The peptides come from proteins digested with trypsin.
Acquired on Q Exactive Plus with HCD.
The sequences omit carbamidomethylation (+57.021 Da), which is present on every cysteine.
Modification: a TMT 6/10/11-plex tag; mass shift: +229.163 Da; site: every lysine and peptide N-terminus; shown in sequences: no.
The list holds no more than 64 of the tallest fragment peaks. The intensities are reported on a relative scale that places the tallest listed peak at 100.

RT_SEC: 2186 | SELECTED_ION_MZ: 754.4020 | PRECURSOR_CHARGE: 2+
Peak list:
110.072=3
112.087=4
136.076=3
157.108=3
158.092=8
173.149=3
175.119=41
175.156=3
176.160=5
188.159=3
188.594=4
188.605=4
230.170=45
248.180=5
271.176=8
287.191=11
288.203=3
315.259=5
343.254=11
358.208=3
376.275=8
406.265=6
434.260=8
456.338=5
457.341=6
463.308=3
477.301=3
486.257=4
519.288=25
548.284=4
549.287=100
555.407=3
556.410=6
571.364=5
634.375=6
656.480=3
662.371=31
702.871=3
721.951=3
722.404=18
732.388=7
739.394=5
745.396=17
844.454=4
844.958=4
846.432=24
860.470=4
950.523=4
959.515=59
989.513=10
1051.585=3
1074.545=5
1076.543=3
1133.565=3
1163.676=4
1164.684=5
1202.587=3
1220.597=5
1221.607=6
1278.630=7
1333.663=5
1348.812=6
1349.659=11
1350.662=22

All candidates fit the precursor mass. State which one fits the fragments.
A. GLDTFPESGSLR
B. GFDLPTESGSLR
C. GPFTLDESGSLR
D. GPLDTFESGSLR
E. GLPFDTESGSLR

Final answer: B, GFDLPTESGSLR. Number of matched b and y ions: 12 for A, 16 for B, 11 for C, 11 for D and 11 for E.

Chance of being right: 99%
Peak assignments: 549.287: b_3 | 959.515: y_9 | 230.170: tag ion | 175.119: y_1 | 662.371: b_4 | 519.288: y_5 | 846.432: y_8 | 745.396: precursor-H2O^2 | 287.191: b_1 | 989.513: b_7 | 158.092: y_1-NH3 | 434.260: b_2 | 271.176: y_2-NH3 | 406.265: a_2 | 634.375: a_4 | 1221.607: y_11 | 1220.597: b_10 | 1074.545: y_10 | 112.087: immonium R-NH3 | 860.470: b_6 | 288.203: y_2 | 1202.587: b_10-H2O | 1133.565: b_9 | 1076.543: b_8 | 157.108: y_1-H2O | 358.208: y_3-NH3